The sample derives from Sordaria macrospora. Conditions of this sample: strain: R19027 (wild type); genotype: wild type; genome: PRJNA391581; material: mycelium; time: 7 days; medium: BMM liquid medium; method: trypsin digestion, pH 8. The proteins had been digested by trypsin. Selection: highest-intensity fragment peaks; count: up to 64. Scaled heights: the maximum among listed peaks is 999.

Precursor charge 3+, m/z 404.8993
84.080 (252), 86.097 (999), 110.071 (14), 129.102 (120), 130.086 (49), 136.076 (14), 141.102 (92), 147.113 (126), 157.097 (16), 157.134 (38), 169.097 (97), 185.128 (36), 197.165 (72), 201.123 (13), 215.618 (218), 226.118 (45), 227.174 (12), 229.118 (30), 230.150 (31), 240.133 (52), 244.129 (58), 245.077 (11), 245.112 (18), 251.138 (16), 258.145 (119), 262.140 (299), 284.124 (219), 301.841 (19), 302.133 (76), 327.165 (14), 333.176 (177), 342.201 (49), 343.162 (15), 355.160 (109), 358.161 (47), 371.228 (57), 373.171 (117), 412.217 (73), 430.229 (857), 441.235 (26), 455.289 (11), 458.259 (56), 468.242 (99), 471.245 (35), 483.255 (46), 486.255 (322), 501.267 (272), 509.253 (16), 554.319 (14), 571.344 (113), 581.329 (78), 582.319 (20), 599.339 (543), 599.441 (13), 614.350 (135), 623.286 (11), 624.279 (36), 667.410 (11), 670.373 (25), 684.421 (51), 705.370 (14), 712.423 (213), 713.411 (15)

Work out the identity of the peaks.
84.080 -> imm. K-NH3 | 86.097 -> imm. L/I | 129.102 -> y1-H2O | 130.086 -> y1-NH3 | 141.102 -> internal AP-CO | 147.113 -> y1 | 157.134 -> internal LA-CO | 169.097 -> internal AP | 185.128 -> internal LA | 201.123 -> internal DL-CO | 215.618 -> y4++ | 227.174 -> internal LL | 229.118 -> internal DL | 230.150 -> a2 | 240.133 -> b2-H2O | 244.129 -> y2-H2O | 245.077 -> internal ED | 245.112 -> y2-NH3 | 251.138 -> y5++ | 258.145 -> b2 | 262.140 -> y2 | 284.124 -> internal PAD | 333.176 -> y3 | 342.201 -> internal DLL | 355.160 -> b3-H2O | 358.161 -> internal EDL | 373.171 -> b3 | 412.217 -> y4-H2O | 430.229 -> y4 | 455.289 -> internal DLLL | 458.259 -> a4 | 468.242 -> b4-H2O | 471.245 -> internal EDLL | 483.255 -> y5-H2O | 486.255 -> b4 | 501.267 -> y5 | 571.344 -> a5 | 581.329 -> b5-H2O | 582.319 -> b5-NH3 | 599.339 -> b5 | 614.350 -> y6 | 712.423 -> b6

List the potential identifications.
#1 KEDLLLAPADK 0.99

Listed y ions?
y1, y2, y3, y4, y5 and y6.

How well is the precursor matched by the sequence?
From the calculated m/z, 404.8993, an error of -0.1 ppm follows.

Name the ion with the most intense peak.
The peak at m/z 86.097 comes from imm. L/I, that is, the immonium ion of leucine or isoleucine.

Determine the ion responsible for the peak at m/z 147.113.
Identity of m/z 147.113: y1 - the last residue (K), charge 1+.